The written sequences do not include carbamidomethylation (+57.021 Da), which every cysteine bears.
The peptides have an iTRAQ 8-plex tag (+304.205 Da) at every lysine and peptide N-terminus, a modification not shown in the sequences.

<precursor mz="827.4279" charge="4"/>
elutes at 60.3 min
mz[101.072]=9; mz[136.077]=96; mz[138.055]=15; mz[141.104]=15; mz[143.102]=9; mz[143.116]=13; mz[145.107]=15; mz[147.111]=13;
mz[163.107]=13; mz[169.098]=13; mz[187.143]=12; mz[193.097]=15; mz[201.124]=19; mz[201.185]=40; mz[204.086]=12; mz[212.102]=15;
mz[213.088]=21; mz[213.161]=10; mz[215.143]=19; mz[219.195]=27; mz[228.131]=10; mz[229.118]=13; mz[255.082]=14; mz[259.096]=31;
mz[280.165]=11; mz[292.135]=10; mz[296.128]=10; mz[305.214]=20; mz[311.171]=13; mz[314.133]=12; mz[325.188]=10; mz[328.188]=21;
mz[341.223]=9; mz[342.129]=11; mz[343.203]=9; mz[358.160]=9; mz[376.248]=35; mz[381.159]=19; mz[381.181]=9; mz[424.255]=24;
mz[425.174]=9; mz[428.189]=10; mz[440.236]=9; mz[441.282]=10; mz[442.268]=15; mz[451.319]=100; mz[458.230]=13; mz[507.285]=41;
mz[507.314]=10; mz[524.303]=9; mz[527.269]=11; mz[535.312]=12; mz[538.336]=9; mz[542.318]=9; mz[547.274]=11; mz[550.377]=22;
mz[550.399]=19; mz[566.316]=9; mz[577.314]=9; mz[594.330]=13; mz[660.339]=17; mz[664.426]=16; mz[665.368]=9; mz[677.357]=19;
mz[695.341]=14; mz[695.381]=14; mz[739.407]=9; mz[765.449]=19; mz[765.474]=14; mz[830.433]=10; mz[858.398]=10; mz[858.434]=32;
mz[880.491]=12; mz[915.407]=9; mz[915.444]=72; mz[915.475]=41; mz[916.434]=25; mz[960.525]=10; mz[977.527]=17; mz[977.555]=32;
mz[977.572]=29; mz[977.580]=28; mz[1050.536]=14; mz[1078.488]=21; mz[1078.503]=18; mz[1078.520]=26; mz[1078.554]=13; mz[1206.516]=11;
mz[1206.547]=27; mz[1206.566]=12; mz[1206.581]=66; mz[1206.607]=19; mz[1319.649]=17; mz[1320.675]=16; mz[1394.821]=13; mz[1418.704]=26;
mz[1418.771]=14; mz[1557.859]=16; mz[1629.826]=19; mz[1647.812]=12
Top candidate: AMSTYGYQIVQTLIVDIEPDTNVK
Estimated probability: 99%
Modifications: only the fixed ones
Matched intensity: 46%
Bonds covered: 17 of 23
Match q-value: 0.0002
Measured neutral mass: 3305.682 Da
Order not shown by the fragments: Q11-T12, L13-E18
Peak labels:
101.072,imm(Q)
136.077,imm(Y)
305.214,cleaved tag
314.133,int PDT
328.188,int IVD
342.129,int EPD
358.160,int DIE
376.248,b1
442.268,int IVQT
451.319,y1
507.285,b2
550.377,y2
566.316,a3
594.330,b3
664.426,y3
677.357,b4-H2O
695.381,b4
765.449,y11-NH3^2+
765.474,y4
830.433,a5
858.434,b5
880.491,y5
915.444,b6
916.434,b6 M+1
960.525,y6-NH3
977.555,y6
1078.520,b7
1206.581,b8
1319.649,b9
1418.704,b10
1629.826,b12-H2O
1647.812,b12

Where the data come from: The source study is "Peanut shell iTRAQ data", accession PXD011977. Taxonomy: Arachis hypogaea. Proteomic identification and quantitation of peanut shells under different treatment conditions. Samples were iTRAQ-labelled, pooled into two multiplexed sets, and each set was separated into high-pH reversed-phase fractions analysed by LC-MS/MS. Recorded for this sample: run type: fraction series; material: shell; extract: high-pH reversed-phase peptide fraction; itraq channels: mixed treatment conditions. Protein digestion was performed with trypsin. Mass spectrometer used: TripleTOF 5600.